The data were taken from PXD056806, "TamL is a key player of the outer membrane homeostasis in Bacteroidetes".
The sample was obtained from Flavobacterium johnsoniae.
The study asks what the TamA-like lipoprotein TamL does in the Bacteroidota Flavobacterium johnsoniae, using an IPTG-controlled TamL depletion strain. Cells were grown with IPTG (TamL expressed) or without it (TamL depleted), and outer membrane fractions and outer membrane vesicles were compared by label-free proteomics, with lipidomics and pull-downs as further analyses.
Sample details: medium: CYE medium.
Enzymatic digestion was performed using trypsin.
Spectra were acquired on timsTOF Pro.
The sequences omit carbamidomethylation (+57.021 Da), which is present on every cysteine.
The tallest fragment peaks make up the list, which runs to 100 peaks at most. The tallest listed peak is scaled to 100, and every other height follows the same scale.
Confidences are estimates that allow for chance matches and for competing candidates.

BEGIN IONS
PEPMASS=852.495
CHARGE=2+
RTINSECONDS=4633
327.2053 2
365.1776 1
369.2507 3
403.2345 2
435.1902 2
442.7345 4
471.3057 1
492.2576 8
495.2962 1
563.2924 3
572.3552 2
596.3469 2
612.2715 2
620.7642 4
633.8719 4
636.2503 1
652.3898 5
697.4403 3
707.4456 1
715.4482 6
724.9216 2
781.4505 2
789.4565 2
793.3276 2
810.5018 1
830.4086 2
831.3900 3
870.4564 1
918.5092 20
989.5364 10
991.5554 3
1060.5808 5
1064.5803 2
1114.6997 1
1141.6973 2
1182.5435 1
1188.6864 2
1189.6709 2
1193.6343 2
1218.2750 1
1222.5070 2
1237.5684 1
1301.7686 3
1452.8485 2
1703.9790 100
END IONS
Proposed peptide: AAIFLKAAELIAGPYR - 99%
Chemical formula: C81H130N20O20
Theoretical neutral mass: 1702.9770 Da
Share of listed intensity explained: 73%
Bonds covered: 10 of 15
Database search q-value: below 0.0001
Peak annotations:
1703.9790: prec
918.5092: y8
989.5364: y9
492.2576: y4
715.4482: b7
1060.5808: y10
1301.7686: y12
563.2924: y5
697.4403: b7-H2O
403.2345: b4
781.4505: y14^2
724.9216: y13^2
1141.6973: b11
1188.6864: y11
789.4565: y7